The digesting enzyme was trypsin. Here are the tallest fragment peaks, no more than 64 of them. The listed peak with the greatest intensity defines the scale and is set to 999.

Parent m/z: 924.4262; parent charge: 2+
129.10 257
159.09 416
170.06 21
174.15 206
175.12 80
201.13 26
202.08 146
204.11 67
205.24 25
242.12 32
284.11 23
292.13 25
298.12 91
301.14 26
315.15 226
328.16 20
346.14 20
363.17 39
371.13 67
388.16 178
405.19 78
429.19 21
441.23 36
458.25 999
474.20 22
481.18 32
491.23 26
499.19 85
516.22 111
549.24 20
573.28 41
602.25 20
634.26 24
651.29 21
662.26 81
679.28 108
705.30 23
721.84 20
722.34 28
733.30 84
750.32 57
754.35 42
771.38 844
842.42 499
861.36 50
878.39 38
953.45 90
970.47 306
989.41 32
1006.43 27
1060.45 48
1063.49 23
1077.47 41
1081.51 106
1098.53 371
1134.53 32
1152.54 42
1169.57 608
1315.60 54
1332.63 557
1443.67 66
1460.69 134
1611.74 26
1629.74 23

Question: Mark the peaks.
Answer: {"y3": 458.25, "y4": 573.28, "y6": 771.38, "y7": 842.42, "y8": 970.47, "y9": 1098.53, "y10": 1169.57, "y11": 1332.63, "y12": 1460.69, "b2": 202.08, "b3": 388.16, "b4": 516.22, "b5": 679.28, "b6": 750.32, "b7": 878.39, "b8": 1006.43, "b9": 1077.47, "y3-NH3": 441.23, "y6-NH3": 754.35, "y8-NH3": 953.45, "y9-NH3": 1081.51, "y10-NH3": 1152.54, "y11-NH3": 1315.60, "y12-NH3": 1443.67, "y12-H2O++": 721.84, "y12-NH3++": 722.34, "y13-NH3": 1629.74, "b3-NH3": 371.13, "b4-NH3": 499.19, "b5-NH3": 662.26, "b6-NH3": 733.30, "b7-NH3": 861.36, "b8-NH3": 989.41, "b9-NH3": 1060.45, "a5": 651.29, "internal QY": 292.13, "internal WQ": 315.15, "internal AQQ": 328.16, "internal QYA": 363.17, "internal NWQ": 429.19, "internal QYAQ": 491.23, "internal WQYA": 549.24, "immonium W": 159.09}

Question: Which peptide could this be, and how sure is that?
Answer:
  SNWQYAQQAPTDPWR (confident)

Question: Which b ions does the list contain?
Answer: b2, b3, b4, b5, b6, b7, b8 and b9.

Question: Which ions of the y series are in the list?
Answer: y3, y4, y6, y7, y8, y9, y10, y11 and y12.